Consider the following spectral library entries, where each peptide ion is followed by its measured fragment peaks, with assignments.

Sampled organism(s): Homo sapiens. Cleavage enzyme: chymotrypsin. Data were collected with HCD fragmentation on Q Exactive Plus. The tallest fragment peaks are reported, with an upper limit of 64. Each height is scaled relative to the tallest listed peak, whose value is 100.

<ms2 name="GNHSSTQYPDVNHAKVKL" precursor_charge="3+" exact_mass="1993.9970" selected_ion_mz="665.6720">
<masses>101.071 110.071 120.081 129.102 136.076 156.077 172.072 178.053 210.025 213.087 225.097 228.170 230.114 260.196 279.134 281.134 291.119 292.100 309.130 359.265 396.163 426.196 454.786 487.358 495.276 552.311 558.397 560.827 566.228 583.252 583.747 584.243 602.646 608.650 616.294 621.976 634.286 642.352 648.314 653.994 654.328 660.001 660.335 677.266 694.288 695.274 695.458 712.299 762.394 775.887 776.400 800.417 809.494 825.927 843.454 843.930 844.442 858.335 861.458 875.359 989.560 990.539 1053.498 1120.651</masses>
<heights>18 61 24 100 89 8 9 11 16 22 18 12 10 40 14 9 30 17 30 9 19 9 19 8 16 10 12 37 9 9 10 10 10 20 11 11 14 9 11 17 23 20 27 9 17 13 14 34 14 13 22 10 11 10 14 13 20 10 14 27 13 9 9 56</heights>
<ion>"Q immonium" "H immonium" "" "" "Y immonium" "" "b(2)" "" "" "int(PD)" "int(HS)" "int(KV)" "int(TQ)" "y(2)" "" "a(3)" "b(3)-H2O" "b(3)-NH3" "b(3)" "y(3)" "b(4)" "int(PDVN)" "y(8)^2" "y(4)" "" "y(10)-NH3^2" "y(5)" "y(10)^2" "b(6)-H2O" "" "" "b(6)" "" "y(16)^3" "" "" "" "y(11)^2" "" "" "" "prec-NH3^3" "prec-NH3^3 13C" "" "b(7)-H2O" "b(7)-NH3" "y(6)" "b(7)" "" "" "" "y(14)^2" "y(7)" "" "" "y(15)^2" "" "b(8)-NH3" "" "b(8)" "" "" "" "y(10)"</ion>
</ms2>
Confidence in the match: near certain

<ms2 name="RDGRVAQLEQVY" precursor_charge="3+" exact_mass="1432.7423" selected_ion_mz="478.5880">
<masses>101.074 102.058 104.056 110.074 119.052 120.084 123.047 129.105 132.105 133.035 136.067 136.079 147.047 150.048 150.062 165.042 165.058 182.067 182.085 183.116 200.143 210.029 240.101 243.138 249.127 253.169 270.155 272.135 278.157 281.149 318.676 354.197 371.243 385.240 392.214 393.173 434.759 435.762 442.249 448.756 449.759 460.225 464.271 499.281 504.768 505.276 513.277 521.791 554.795 563.310 568.795 577.307 592.359 604.331 612.844 618.325 626.843 648.272 679.387 707.383 711.443 778.454 806.450 1008.500</masses>
<heights>5 3 3 4 2 3 3 9 2 3 4 24 2 2 16 3 24 4 38 2 2 2 2 2 5 2 2 3 2 3 4 2 2 2 10 2 6 8 2 12 20 2 18 6 2 2 51 13 2 29 6 100 2 8 30 2 13 2 6 29 2 8 11 2</heights>
<ion>"" "" "" "" "" "" "" "" "" "" "" "" "" "" "" "" "" "" "" "" "" "" "" "" "" "" "" "b(2)" "" "y(2)" "" "" "" "" "b(7)^2" "" "" "" "" "b(8)^2" "" "" "" "" "b(9)-NH3^2" "" "b(9)^2" "" "" "" "b(10)-NH3^2" "b(10)^2" "" "" "" "b(11)-NH3^2" "b(11)^2" "" "" "" "" "" "" ""</ion>
</ms2>
Confidence in the match: near certain

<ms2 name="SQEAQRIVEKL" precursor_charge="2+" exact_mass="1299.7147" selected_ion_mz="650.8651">
<masses>101.071 105.066 110.071 120.081 129.102 136.076 143.118 147.113 171.113 178.053 181.035 181.060 182.081 186.087 199.071 210.025 216.098 217.137 240.134 243.170 244.129 245.132 258.144 260.197 279.133 285.155 345.140 350.672 351.238 359.029 371.229 373.190 389.184 389.241 393.217 488.309 543.321 585.324 594.323 607.355 633.354 641.862 697.402 700.334 754.457 757.496 785.425 803.410 813.419 825.493 826.454 884.492 885.548 887.458 912.489 936.519 954.535 956.589 1013.533 1024.505 1041.531 1058.564 1085.631 1169.638</masses>
<heights>20 23 7 6 100 13 6 5 6 4 8 11 10 14 9 22 50 10 43 6 5 10 9 36 33 19 14 5 5 7 10 10 6 13 6 5 5 5 33 4 5 17 5 11 6 7 6 4 15 11 6 12 8 7 48 4 18 16 8 5 66 4 29 4</heights>
<ion>"Q immonium" "" "" "" "" "" "" "" "" "" "" "" "" "" "b(2)-NH3" "" "b(2)" "" "int(EK-H2O)" "y(2)-NH3" "" "" "int(EK)" "y(2)" "" "" "b(3)" "b(6)^2" "" "" "y(3)-H2O" "" "" "y(3)" "" "y(4)" "y(9)^2" "b(10)^2" "" "y(10)^2" "" "prec-H2O^2" "" "b(6)" "" "y(6)" "a(7)" "" "b(7)" "" "" "a(8)" "y(7)" "" "b(8)" "" "" "y(8)" "a(9)" "b(9)-NH3" "b(9)" "" "y(9)" "b(10)"</ion>
</ms2>
Confidence in the match: near certain

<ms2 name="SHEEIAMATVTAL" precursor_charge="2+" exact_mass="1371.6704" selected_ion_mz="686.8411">
<masses>101.071 102.055 104.053 110.072 120.081 129.102 132.102 136.076 143.118 145.097 155.082 157.134 166.086 171.113 173.092 173.128 182.081 183.113 188.071 201.123 203.139 205.098 207.112 225.098 229.154 235.107 253.118 254.150 267.135 270.181 284.160 286.120 304.192 344.164 354.139 355.197 361.026 399.677 435.195 441.750 451.217 462.714 476.713 483.182 485.719 506.273 512.250 526.246 567.765 576.770 585.775 596.267 667.305 745.341 779.406 798.343 869.380 952.419 959.477 970.430 973.508 1051.487 1104.550 1152.532</masses>
<heights>11 9 28 26 38 52 33 34 9 41 22 9 28 34 84 24 16 29 20 35 42 25 13 29 29 11 11 9 12 26 51 11 17 10 13 16 11 12 26 12 10 11 57 25 38 32 14 19 43 22 21 38 77 11 12 65 100 74 12 50 39 17 10 10</heights>
<ion>"" "E immonium" "M immonium" "H immonium" "" "" "y(1)" "" "" "int(AT-CO)" "int(AT-H2O)" "" "" "" "int(AT)" "int(TV-CO)" "" "int(TV-H2O)" "" "int(TV)" "y(2)" "" "" "b(2)" "" "" "" "" "" "" "" "" "" "" "b(3)" "" "" "b(7)^2" "b(8)^2" "" "" "" "b(9)-H2O^2" "b(4)" "b(9)^2" "" "" "b(10)-H2O^2" "" "b(11)-H2O^2" "b(11)^2" "b(5)" "b(6)" "" "" "b(7)" "b(8)" "b(9)-H2O" "" "b(9)" "" "b(10)-H2O" "" "b(11)-H2O"</ion>
</ms2>
Confidence in the match: near certain

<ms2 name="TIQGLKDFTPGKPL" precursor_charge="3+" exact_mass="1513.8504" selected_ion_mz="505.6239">
<masses>101.071 110.071 120.081 129.102 132.102 136.076 142.122 143.118 155.081 159.092 166.086 173.128 186.087 186.124 187.108 187.144 188.071 201.123 205.097 210.025 215.139 219.149 229.154 242.186 251.149 256.165 283.176 299.171 357.250 384.223 414.270 438.251 471.775 492.240 510.953 511.329 525.260 543.972 544.307 562.294 580.312 593.001 593.331 612.364 634.327 641.856 642.356 644.343 657.805 662.349 689.369 693.393 745.384 755.376 756.422 772.401 773.382 790.411 807.429 903.493 944.501 1054.572 1055.557 1072.564</masses>
<heights>17 10 38 46 6 4 4 6 3 4 7 23 3 10 3 100 9 5 8 3 16 8 61 3 3 16 35 5 3 3 2 2 3 4 9 22 4 3 3 5 6 2 3 3 2 3 7 4 4 3 3 4 3 5 3 6 6 6 2 4 3 3 7 3</heights>
<ion>"Q immonium" "" "F immonium" "" "y(1)" "" "" "" "int(PG)" "" "" "" "int(QG)" "int(GK)" "" "a(2)" "" "" "" "" "b(2)" "" "y(2)" "int(LK)" "" "y(5)^2" "int(PGK)" "int(IQG)" "y(3)" "int(TPGK)" "y(4)" "" "" "" "" "" "" "" "" "" "" "" "" "" "" "y(12)-H2O^2" "y(12)-NH3^2" "" "" "" "" "" "" "" "b(7)" "" "" "" "" "b(8)" "" "" "" ""</ion>
</ms2>
Confidence in the match: near certain